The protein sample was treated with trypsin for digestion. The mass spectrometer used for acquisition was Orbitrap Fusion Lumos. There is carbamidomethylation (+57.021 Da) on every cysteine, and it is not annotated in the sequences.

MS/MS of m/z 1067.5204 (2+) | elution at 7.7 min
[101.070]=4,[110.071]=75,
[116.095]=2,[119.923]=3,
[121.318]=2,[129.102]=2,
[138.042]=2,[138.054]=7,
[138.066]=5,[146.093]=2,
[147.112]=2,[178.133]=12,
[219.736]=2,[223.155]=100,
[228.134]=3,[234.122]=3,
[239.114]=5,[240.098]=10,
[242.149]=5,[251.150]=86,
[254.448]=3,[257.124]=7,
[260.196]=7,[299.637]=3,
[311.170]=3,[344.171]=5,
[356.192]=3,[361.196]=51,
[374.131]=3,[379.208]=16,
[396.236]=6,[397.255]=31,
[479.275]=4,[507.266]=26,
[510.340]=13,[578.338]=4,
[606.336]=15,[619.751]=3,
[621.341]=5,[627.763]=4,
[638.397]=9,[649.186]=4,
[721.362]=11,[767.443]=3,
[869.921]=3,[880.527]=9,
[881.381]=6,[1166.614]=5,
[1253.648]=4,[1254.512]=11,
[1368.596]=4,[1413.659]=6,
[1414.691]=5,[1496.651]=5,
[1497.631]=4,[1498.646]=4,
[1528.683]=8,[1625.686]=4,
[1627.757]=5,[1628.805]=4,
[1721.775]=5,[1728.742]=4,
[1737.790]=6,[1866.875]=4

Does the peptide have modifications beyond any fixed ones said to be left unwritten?
Negative.

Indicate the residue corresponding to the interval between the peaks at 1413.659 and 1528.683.
Observed difference: 115.024. Matching residue: aspartate (D). Residue mass: 115.027.

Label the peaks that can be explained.
a2	223.155
b2	251.150
H immonium	110.071
b3-H2O	361.196
y3	397.255
b4	507.266
b3	379.208
b5	606.336
y4	510.340
b11	1254.512
b6	721.362
y5	638.397
y7	880.527
y13	1528.683
internal QQ	257.124
y2	260.196
b7	881.381
y12	1413.659
b15	1737.790
internal IQ	242.149
y14	1627.757
b13	1496.651
y10	1166.614
y11	1253.648
Q immonium	101.070
b11^2	627.763
a4	479.275
y16-NH3	1866.875
a5	578.338
y6	767.443
internal SGND	374.131
internal QQV	356.192
internal QV	228.134
y1	147.112
y1-H2O	129.102

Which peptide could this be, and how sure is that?
- HIQQVDCSGNDLEQLHIK, probability 0.99

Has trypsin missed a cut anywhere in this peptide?
Missed sites: 0.

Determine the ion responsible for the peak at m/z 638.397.
m/z 638.397 is labelled y5, which refers to the last 5 residues (QLHIK), charge 1+.